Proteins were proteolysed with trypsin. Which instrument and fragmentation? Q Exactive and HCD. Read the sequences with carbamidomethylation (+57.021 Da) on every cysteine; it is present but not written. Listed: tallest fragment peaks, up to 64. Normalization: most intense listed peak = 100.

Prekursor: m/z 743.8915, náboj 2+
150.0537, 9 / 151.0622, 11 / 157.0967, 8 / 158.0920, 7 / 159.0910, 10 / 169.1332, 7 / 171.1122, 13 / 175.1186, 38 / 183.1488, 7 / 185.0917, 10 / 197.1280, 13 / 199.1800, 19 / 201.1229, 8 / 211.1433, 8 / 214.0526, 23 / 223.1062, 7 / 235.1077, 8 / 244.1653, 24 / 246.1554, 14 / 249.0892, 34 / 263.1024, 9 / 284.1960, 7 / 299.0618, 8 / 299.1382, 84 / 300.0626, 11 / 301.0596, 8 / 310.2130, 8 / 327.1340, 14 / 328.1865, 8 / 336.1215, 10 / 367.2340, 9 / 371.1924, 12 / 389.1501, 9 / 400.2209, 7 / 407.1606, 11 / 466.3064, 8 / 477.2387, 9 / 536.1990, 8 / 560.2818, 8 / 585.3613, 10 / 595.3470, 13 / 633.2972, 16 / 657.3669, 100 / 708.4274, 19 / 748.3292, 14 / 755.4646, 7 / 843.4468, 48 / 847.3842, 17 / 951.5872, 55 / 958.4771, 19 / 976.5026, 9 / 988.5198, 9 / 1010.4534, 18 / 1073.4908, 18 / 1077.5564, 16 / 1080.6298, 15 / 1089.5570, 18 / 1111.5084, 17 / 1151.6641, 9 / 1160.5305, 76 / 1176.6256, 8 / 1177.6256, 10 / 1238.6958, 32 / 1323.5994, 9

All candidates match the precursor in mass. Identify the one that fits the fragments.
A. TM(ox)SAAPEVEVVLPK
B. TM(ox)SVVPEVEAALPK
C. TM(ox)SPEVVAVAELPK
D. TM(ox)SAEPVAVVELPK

TM(ox)SAEPVAVVELPK (D). Tally of matched b and y ions: 7 for A, 5 for B, 5 for C and 11 for D.

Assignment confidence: confident
Assigned peaks:
185.0917: b2-CH4SO
244.1653: y2
249.0892: b2
328.1865: VVE internal
336.1215: b3
367.2340: PVAV internal
389.1501: b4-H2O
407.1606: b4
536.1990: b5
585.3613: y5
595.3470: PVAVVE internal
755.4646: y7
951.5872: y9
1080.6298: y10
1151.6641: y11
1238.6958: y12